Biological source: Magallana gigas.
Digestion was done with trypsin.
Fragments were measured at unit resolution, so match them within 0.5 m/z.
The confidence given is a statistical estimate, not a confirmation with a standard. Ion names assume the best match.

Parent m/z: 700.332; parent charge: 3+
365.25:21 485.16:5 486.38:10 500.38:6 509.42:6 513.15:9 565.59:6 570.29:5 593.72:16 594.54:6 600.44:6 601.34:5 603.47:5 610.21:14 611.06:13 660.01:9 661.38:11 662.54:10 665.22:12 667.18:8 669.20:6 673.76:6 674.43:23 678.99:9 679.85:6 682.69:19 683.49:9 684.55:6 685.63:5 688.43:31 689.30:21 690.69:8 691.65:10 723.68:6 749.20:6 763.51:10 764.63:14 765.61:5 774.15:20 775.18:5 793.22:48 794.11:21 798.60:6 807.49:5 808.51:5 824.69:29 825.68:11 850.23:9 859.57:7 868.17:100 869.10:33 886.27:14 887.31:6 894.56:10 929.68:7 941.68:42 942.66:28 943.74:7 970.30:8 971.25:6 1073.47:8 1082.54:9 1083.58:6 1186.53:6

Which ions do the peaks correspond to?
y(4) at 486.38 | y(5) +N at 600.44 | y(6) +Y at 763.51 | y(7) +M at 894.56 | y(9) +GM at 1082.54 | y(10)²⁺ +H at 610.21 | y(11)²⁺ +I at 667.18 | y(12)²⁺ +L at 723.68 | y(13)²⁺ +T at 774.15 | y(14)²⁺ +T at 824.69 | y(15)²⁺ +S at 868.17 | y(16)²⁺ +F at 941.68 | y(17)²⁺ +G at 970.30 | b(3) +C(+57.02)GF at 365.25 | b(9)²⁺ at 509.42 | b(11)²⁺ +GM at 603.47 | b(14)²⁺ +MYN at 807.49 | b(12)-H2O²⁺ at 660.01 | y(9) M+1 at 1083.58

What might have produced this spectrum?
C(+57.02)GFSTTLIHGMMYNPLTR, 0.99